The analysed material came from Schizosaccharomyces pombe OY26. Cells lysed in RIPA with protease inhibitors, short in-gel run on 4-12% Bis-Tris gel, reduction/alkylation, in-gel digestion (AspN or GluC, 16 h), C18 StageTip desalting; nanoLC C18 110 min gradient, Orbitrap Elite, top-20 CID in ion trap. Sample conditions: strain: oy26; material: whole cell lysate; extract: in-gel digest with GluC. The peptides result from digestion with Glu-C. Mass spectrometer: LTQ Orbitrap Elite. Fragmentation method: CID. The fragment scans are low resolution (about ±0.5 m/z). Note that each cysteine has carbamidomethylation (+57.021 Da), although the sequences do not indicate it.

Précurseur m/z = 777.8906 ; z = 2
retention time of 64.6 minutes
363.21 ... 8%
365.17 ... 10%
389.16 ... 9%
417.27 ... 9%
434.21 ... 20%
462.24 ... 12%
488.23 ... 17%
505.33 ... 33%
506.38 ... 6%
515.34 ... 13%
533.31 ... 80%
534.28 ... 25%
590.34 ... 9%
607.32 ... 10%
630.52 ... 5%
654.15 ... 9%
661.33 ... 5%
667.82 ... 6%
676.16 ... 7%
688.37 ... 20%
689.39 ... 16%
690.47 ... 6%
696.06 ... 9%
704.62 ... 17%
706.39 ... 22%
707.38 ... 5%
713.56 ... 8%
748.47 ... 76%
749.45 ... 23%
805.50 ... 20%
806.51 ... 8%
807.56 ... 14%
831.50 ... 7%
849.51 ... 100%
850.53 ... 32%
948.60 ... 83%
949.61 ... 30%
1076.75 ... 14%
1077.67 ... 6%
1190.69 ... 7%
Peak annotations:
b3 365.17
b4-NH3 462.24
b5-NH3 590.34
b5 607.32
b11(2+) 654.15
y11(2+) 676.16
b6-H2O 688.37
y12(2+) or b12(2+) 704.62
b6 706.39
b6 iso1 707.38
y6 748.47
y6 iso1 749.45
b7 807.56
y7-H2O 831.50
y7 849.51
y7 iso1 850.53
y8 948.60
y8 iso1 949.61
y9 1076.75
y9 iso1 1077.67
y10 1190.69
Peptide call: FGCNKVTPRVFTE
Probability correct: 0.99
Next best: none close
Molecular formula: C69H107N19O20S
Monoisotopic mass: 1553.7660 Da
Precursor error: +0.4 ppm
Explained intensity: 63%
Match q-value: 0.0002
Source protein: 1,3-beta-glucanosyltransferase gas2 (gas2, Q9USU5)
Protein's organism: Schizosaccharomyces pombe
Measured neutral mass: 1553.767 Da